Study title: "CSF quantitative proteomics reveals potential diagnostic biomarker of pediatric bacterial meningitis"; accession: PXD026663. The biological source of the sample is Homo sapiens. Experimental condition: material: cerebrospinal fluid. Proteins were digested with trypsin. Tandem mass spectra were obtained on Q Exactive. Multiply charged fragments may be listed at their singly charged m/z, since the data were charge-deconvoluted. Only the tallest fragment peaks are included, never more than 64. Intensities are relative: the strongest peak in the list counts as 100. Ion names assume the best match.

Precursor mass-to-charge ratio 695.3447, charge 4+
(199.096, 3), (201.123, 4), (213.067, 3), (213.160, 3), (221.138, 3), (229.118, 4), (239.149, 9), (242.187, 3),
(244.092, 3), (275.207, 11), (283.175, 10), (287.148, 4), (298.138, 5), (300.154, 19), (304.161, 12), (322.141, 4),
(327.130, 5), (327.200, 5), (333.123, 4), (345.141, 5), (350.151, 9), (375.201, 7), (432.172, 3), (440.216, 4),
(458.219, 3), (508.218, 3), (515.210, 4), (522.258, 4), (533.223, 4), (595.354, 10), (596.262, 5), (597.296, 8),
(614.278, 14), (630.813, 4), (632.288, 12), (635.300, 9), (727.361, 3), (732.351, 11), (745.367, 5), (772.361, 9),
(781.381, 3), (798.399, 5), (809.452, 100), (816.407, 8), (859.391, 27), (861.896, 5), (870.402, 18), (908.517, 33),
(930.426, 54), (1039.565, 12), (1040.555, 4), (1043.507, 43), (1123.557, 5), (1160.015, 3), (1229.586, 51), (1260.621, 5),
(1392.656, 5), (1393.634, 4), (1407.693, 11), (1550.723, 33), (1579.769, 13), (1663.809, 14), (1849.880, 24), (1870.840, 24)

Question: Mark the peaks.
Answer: 304.16 (y2 +ER), 635.30 (y5 +TTE), 772.36 (y6 +H), 859.39 (y7 +S), 930.43 (y8 +A), 1043.51 (y9 +I), 522.26 (y9^2), 1229.59 (y10 +W), 1392.66 (y11 +Y), 732.35 (y12^2 +A), 1550.72 (y13 +S), 1663.81 (y14 +L), 1849.88 (y16 +DA), 432.17 (b4), 533.22 (b5 +T), 632.29 (b6 +V), 745.37 (b7 +I), 816.41 (b8 +A), 515.21 (b5-18), 614.28 (b6-18), 727.36 (b7-18), 798.40 (b8-18), 201.12 (int(TV)), 213.16 (int(VI)), 229.12 (int(LD)), 244.09 (int(QD)), 300.15 (int(ALD)), 322.14 (int(SAY)), 327.13 (int(TQD-18)), 345.14 (int(TQD)), 350.15 (int(YW)), 508.22 (int(SAYW))

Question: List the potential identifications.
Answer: STQDTVIALDALSAYWIASHTTEER
Est. probability: 99%